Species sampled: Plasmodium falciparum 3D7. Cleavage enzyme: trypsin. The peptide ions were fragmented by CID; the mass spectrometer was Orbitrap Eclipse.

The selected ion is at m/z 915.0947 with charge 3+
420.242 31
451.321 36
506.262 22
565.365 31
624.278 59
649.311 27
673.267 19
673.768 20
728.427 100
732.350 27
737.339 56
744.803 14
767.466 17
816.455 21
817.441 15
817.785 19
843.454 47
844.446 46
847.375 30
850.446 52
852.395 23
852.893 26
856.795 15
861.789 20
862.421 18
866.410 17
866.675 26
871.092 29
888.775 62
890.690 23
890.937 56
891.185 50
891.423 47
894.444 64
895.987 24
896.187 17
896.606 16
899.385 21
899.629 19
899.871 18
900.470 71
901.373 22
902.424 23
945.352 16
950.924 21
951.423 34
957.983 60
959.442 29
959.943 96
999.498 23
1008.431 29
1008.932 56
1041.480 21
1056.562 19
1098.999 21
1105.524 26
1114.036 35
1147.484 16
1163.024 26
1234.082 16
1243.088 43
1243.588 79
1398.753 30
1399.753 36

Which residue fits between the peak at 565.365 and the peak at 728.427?
The spacing comes out at 163.062. That corresponds to tyrosine (Y), residue mass 163.063.

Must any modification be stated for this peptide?
Yes. Present: a TMTpro tag on the N-terminus, phosphorylation on T4 and a TMTpro tag on K18.

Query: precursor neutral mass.
The m/z less the proton mass (1.00728), all multiplied by 3, is 2742.262 Da.

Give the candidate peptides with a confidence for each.
(tmtpro)-DNDT(ph)DREDAASLNVDYNK(tmtpro) - 99%

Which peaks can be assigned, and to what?
420.242 b1 | 451.321 y1 | 565.365 y2 | 624.278 b8-H3PO4(2+) | 649.311 b3 | 673.267 b8(2+) | 673.768 b8(2+) M+1 | 728.427 y3 | 732.350 b4-H3PO4 | 737.339 y16(3+) | 843.454 y4 | 847.375 b5-H3PO4 | 852.395 b13-H3PO4(2+) | 852.893 b13-H3PO4(2+) M+1 | 945.352 b5 | 950.924 b14(2+) | 951.423 b14(2+) M+1 | 959.442 b15-H3PO4(2+) | 1008.431 b15(2+) | 1008.932 b15(2+) M+1 | 1056.562 y6 | 1398.753 y10 | 1399.753 y10 M+1